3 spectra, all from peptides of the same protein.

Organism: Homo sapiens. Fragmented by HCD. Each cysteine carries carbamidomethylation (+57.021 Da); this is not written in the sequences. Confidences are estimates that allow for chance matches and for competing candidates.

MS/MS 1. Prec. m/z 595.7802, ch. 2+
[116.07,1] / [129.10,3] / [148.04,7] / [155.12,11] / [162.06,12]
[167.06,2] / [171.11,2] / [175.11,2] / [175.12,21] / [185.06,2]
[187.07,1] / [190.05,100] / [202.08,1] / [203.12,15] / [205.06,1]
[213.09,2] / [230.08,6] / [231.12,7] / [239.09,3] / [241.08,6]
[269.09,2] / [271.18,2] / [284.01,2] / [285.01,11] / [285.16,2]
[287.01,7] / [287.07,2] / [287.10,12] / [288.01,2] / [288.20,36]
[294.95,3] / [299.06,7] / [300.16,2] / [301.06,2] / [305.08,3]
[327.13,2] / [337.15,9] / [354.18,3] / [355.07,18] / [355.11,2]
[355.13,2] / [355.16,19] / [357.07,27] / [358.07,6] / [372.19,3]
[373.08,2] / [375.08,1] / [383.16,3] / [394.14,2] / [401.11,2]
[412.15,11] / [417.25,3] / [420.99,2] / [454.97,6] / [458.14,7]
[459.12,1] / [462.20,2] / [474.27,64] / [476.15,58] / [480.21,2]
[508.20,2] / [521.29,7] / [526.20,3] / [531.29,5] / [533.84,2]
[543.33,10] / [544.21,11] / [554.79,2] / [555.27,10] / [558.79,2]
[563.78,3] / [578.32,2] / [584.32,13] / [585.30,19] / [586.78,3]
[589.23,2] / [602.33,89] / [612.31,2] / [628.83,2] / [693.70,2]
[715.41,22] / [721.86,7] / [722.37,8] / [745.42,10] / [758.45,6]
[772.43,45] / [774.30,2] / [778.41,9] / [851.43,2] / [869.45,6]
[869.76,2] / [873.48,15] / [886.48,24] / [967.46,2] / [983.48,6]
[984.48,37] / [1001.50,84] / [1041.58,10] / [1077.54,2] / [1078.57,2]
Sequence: [+42.0106]-M[+15.9949]DNGIQGELR
Confidence: high
Fragment assignments:
| m/z | ion |
|---|---|
| 162.06 | a1 |
| 171.11 | GI internal |
| 175.12 | y1 |
| 187.07 | GE internal |
| 190.05 | b1 |
| 202.08 | DN-CO internal |
| 230.08 | DN internal |
| 241.08 | b2-CH4SO |
| 271.18 | y2-NH3 |
| 285.16 | NGI internal |
| 287.07 | b2-H2O |
| 287.10 | DNG internal |
| 288.20 | y2 |
| 300.16 | GEL internal |
| 305.08 | b2 |
| 355.13 | b3-CH4SO |
| 401.11 | b3-H2O |
| 412.15 | b4-CH4SO |
| 417.25 | y3 |
| 458.14 | b4-H2O |
| 459.12 | b4-NH3 |
| 474.27 | y4 |
| 476.15 | b4 |
| 563.78 | p-CH4SO++ |
| 584.32 | y5-H2O |
| 585.30 | y5-NH3 |
| 586.78 | p-H2O++ |
| 589.23 | b5 |
| 602.33 | y5 |
| 715.41 | y6 |
| 772.43 | y7 |
| 774.30 | b7 |
| 869.45 | y8-NH3 |
| 886.48 | y8 |
| 983.48 | y9-H2O |
| 984.48 | y9-NH3 |
| 1001.50 | y9 |

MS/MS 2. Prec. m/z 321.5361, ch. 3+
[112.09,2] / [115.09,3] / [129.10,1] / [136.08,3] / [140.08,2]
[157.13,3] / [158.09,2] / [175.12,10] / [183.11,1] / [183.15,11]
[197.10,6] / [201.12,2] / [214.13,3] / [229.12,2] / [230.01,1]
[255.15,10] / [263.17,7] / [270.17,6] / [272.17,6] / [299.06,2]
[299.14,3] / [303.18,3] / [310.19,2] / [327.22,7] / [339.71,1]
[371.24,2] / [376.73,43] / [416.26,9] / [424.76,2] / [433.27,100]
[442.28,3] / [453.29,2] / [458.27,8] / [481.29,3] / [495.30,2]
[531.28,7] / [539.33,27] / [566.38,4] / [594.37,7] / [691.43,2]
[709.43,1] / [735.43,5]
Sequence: PLGRPAVPR
Confidence: high
Fragment assignments:
| m/z | ion |
|---|---|
| 112.09 | R-NH3 immonium |
| 158.09 | y1-NH3 |
| 175.12 | y1 |
| 183.15 | a2 |
| 214.13 | GR internal |
| 255.15 | y2-NH3 |
| 270.17 | y5++ |
| 272.17 | y2 |
| 327.22 | LGR internal |
| 339.71 | y6-NH3++ |
| 371.24 | y3 |
| 376.73 | y7++ |
| 424.76 | y8-NH3++ |
| 433.27 | y8++ |
| 442.28 | y4 |
| 539.33 | y5 |
| 691.43 | b7 |
| 735.43 | y7-NH3 |

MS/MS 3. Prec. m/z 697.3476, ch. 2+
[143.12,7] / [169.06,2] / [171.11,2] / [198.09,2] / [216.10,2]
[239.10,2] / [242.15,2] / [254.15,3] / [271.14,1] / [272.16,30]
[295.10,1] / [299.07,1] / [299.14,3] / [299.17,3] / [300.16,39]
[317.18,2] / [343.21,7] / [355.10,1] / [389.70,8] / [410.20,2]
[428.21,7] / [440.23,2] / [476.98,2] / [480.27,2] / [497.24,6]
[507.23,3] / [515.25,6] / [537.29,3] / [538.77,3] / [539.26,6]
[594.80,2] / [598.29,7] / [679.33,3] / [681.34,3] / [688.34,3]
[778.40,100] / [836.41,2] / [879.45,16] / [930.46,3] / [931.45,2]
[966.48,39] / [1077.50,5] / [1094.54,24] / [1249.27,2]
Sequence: [+42.0106]-SGIQSTPGSGHAPR
Confidence: high
Fragment assignments:
| m/z | ion |
|---|---|
| 143.12 | GI-CO internal |
| 169.06 | b2-H2O |
| 171.11 | GI internal |
| 198.09 | QS-H2O internal |
| 216.10 | QS internal |
| 242.15 | IQ internal |
| 272.16 | a3 |
| 299.14 | PGSG internal |
| 299.17 | GIQ internal |
| 300.16 | b3 |
| 343.21 | y3 |
| 389.70 | y8++ |
| 410.20 | b4-H2O |
| 428.21 | b4 |
| 440.23 | y9++ |
| 480.27 | y4 |
| 497.24 | b5-H2O |
| 507.23 | PGSGHA internal |
| 515.25 | b5 |
| 537.29 | y5 |
| 538.77 | y11-H2O++ |
| 539.26 | y11-NH3++ |
| 598.29 | b6-H2O |
| 681.34 | y7 |
| 688.34 | p-H2O++ |
| 778.40 | y8 |
| 879.45 | y9 |
| 966.48 | y10 |
| 1077.50 | y11-NH3 |
| 1094.54 | y11 |

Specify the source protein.
Palmitoyltransferase ZDHHC5 (ZDHHC5, Q9C0B5).

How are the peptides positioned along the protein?
MDNGIQGELR (283-292), SGIQSTPGSGHAPR (569-582), PLGRPAVPR (599-607).

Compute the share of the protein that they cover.
33 of 715 residues covered (5%).